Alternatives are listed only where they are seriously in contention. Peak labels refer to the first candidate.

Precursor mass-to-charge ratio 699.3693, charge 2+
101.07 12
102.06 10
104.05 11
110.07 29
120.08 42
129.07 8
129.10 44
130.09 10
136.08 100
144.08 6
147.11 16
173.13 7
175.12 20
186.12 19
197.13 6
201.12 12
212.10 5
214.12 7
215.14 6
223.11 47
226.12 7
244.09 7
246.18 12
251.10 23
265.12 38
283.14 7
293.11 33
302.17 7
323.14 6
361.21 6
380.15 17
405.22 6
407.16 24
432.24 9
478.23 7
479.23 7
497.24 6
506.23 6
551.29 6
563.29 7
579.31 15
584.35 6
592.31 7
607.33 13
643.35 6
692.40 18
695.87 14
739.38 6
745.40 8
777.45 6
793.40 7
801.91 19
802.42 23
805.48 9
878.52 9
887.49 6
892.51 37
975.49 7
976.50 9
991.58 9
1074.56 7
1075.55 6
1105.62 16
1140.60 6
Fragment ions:
147.11: y1 +K
246.18: y2 +V
361.21: y3 +D
432.24: y4 +A
579.31: y5 +F
692.40: y6 +L
805.48: y7 +I
892.51: y8 +S
991.58: y9 +V
1105.62: y10 +N
293.11: b2 +YE
407.16: b3 +N
506.23: b4 +V
129.10: y1-H2O
130.09: y1-NH3
265.12: a2
478.23: a4
173.13: internal SI-CO
186.12: internal NV-CO
201.12: internal SI
214.12: internal NV
244.09: internal EN
102.06: imm(E)
120.08: imm(F)
136.08: imm(Y)
What it could be: {"YENVSILFADVK": "high"}
Molecular formula: C65H100N14O20; Calculated mass: 1396.7238 Da; Mass error: +0.2 ppm; Explained intensity: 56%; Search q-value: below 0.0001; From protein: Adenylate cyclase type 8 (Adcy8, P97490); Location: 408-419; Taxon: Mus musculus; Order not shown by the fragments: Y1-E2

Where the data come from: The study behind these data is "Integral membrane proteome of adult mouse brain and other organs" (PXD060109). Species of origin: Mus musculus. Experimental condition: genotype: wild type; material: forebrain; extract: integral membrane fraction (carbonate-extracted); time: adult. Enzymatic digestion was performed using trypsin.